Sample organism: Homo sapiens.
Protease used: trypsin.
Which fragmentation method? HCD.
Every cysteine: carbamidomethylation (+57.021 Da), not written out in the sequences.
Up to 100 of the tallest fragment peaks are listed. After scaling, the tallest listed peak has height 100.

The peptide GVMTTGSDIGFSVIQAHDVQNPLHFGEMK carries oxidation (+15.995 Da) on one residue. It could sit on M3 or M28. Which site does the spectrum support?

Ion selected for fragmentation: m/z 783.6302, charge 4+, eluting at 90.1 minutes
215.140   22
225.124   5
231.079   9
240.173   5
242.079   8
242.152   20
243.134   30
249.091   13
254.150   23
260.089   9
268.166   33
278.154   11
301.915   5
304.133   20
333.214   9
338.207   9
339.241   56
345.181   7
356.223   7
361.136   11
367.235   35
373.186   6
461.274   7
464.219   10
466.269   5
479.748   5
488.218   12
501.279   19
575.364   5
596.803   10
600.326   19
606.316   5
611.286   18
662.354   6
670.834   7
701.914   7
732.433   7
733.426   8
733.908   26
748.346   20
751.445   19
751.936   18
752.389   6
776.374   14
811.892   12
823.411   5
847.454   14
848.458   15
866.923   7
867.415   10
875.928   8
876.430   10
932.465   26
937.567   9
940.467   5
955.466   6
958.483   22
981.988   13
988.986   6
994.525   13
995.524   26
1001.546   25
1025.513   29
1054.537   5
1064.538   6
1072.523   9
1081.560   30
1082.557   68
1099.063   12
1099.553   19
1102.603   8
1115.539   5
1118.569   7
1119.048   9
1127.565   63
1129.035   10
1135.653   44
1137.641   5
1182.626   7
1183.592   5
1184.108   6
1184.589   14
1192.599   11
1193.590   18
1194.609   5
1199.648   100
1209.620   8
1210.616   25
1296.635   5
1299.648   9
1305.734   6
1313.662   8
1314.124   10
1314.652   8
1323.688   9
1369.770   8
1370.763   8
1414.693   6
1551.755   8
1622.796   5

A fit to y6 at 748.346, y16²⁺ at 932.465 and y20²⁺ at 1127.565 is obtained with M3 and not with M28. M3 is the modified position, so the peptide reads GVM(ox)TTGSDIGFSVIQAHDVQNPLHFGEMK.

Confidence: 99%
Peak labels: 278.154: y2; 464.219: y4; 611.286: y5; 748.346: y6; 958.483: y8; 479.748: y8²⁺; 1072.523: y9; 1299.648: y11; 1414.693: y12; 1551.755: y13; 776.374: y13²⁺; 1622.796: y14; 811.892: y14²⁺; 875.928: y15²⁺; 932.465: y16²⁺; 981.988: y17²⁺; 1025.513: y18²⁺; 1099.063: y19²⁺; 1127.565: y20²⁺; 1184.108: y21²⁺; 1313.662: y24²⁺; 304.133: b3; 1192.599: b23²⁺; 940.467: y8-H2O; 866.923: y15-H2O²⁺; 867.415: y15-NH3²⁺; 1118.569: y20-H2O²⁺; 1119.048: y20-NH3²⁺; 488.218: b5-H2O; 1183.592: b23-H2O²⁺; 242.079: internal GSD-H2O; 260.089: internal GSD; 361.136: internal TGSD; 876.430: y15²⁺ 13C
Likely co-fragmented peptide: VPGLPTPIENM(ox)ILR/2 at m/z 783.44, with 254.150: b3; 367.235: b4; 1001.546: y8; 1102.603: y9; 1199.648: y10